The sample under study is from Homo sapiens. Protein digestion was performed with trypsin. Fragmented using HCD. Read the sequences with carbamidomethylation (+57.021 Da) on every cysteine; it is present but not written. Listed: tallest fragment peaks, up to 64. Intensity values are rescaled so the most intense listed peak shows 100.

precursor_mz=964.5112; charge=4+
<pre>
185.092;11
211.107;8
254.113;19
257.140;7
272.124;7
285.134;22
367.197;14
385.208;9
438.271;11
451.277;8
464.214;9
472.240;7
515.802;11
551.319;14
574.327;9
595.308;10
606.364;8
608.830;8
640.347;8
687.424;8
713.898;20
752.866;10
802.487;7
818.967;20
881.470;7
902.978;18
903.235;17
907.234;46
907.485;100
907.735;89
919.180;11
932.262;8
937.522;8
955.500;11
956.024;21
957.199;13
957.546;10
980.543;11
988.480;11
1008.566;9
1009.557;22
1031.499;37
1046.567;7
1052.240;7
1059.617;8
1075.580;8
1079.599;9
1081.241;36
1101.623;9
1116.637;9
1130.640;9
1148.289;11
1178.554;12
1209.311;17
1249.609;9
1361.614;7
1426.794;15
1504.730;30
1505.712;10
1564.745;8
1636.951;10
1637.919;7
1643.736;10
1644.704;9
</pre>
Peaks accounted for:
mz,ion
937.522,y8
1008.566,y9
1079.599,y10
608.830,y11 2+
1426.794,y13
713.898,y13 2+
1636.951,y15
818.967,y15 2+
1059.617,y20 2+
1116.637,y22 2+
919.180,y27 3+
980.543,y29 3+
1009.557,y30 3+
1052.240,y31 3+
1081.241,y32 3+
1209.311,y36 3+
907.234,y36 4+
254.113,int(PSS-H2O)
272.124,int(PSS)
385.208,int(PSSL)
472.240,int(PSSLS)
907.485,y36 4+ M+1
907.735,y36 4+ M+2
Proposed peptide: (carb)-SVPSSLSQSAINANSHGGPALSLPLPLHAAHNQLLNAK (prob. 90%)
Mods: carbamylation on the N-terminus; Chemical formula: C167H272N52O53; Matched intensity: 51%